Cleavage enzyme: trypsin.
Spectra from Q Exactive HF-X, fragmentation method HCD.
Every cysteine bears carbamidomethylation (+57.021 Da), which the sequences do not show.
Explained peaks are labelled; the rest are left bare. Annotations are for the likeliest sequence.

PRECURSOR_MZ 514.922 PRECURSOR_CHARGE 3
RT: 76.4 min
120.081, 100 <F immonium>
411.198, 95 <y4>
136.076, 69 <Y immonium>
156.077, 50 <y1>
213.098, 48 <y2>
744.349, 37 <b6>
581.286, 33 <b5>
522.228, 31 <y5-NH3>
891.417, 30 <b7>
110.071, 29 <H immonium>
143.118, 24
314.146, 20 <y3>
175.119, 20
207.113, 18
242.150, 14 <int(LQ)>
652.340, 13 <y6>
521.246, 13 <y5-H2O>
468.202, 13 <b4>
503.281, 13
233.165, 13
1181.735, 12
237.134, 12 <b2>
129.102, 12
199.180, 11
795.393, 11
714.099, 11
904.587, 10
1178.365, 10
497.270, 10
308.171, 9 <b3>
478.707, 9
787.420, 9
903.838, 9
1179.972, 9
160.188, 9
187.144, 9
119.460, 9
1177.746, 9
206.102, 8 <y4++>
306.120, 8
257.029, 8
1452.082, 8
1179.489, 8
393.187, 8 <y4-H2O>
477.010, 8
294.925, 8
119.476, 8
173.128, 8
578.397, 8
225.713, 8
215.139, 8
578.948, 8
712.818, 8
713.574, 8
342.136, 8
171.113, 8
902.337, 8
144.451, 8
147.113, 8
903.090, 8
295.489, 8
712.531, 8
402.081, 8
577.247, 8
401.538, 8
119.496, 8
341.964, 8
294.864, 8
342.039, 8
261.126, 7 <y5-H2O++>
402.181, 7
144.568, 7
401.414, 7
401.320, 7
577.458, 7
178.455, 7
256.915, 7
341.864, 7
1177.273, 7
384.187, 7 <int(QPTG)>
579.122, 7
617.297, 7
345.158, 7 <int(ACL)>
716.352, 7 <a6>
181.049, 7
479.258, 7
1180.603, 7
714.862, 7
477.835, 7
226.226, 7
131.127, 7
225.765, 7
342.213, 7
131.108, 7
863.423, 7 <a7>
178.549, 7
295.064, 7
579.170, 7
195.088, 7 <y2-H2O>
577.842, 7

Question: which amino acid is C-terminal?
That is histidine (H).

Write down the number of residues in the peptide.
13 residues.

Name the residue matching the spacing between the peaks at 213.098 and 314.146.
The gap comes to 101.048. The residue that fits is threonine (T), residue mass 101.048.

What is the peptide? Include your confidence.
1. VHACLYFLQPTGH, 99%

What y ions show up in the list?
y1, y2, y3, y4 and y6.

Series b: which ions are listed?
b2, b3, b4, b5, b6 and b7.